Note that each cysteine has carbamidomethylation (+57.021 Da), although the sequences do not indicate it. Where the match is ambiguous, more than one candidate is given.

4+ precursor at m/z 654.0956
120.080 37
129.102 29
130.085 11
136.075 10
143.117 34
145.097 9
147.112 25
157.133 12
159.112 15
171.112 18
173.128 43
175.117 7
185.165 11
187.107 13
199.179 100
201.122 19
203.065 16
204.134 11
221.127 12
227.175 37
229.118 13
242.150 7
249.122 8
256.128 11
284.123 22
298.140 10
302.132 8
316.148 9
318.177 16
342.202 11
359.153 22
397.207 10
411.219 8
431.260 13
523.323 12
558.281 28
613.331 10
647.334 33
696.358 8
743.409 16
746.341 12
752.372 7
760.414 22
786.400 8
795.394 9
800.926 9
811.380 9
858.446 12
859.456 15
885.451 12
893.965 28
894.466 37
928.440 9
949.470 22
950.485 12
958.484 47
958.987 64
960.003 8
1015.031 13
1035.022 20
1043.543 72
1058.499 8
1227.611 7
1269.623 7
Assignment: ILDSVGIEADDDRLNKVISELNGK
Assignment confidence: confident
Mods: none
Calculated monoisotopic mass: 2612.3657 Da
Error: -4.8 ppm
Matched intensity: 74%
Source protein: Large ribosomal subunit protein P2 (RPLP2, P05387)
Residues: 26-49
Organism: Homo sapiens
Observed mass: 2612.353 Da
Order taken from the database: S4-V5, D12-V17, S19-E20
Interpreted peaks: y1 = 147.11, y2 = 204.13, y3 = 318.18, y4 = 431.26, y6 = 647.33, y7 = 760.41, y13++ = 743.41, y14++ = 800.93, y15++ = 858.45, y16++ = 893.97, y17++ = 958.48, y18++ = 1015.03, y19++ = 1043.54, b2 = 227.18, b3 = 342.20, y1-H2O = 129.10, y1-NH3 = 130.09, y2-NH3 = 187.11, y16-NH3++ = 885.45, y17-H2O++ = 949.47, y19-NH3++ = 1035.02, b4-H2O = 411.22, a2 = 199.18, int GI-CO = 143.12, int GI = 171.11, int IS-CO = 173.13, int IS = 201.12, int DS = 203.07, int LD = 229.12, int DSV-H2O = 284.12, int LDS-H2O = 298.14, int DSV = 302.13, int LDS = 316.15, int DSVG = 359.15, y16++ iso1 = 894.47, y17++ iso1 = 958.99

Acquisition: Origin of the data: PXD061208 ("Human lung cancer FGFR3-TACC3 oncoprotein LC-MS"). The sample material stems from Homo sapiens. Conditions of this sample: strain: A549; material: cell lysate immunoprecipitate; extract: anti-FLAG immunoprecipitation. Proteins were cut into peptides with trypsin. Fragmentation by HCD; spectra measured on Orbitrap Exploris 480.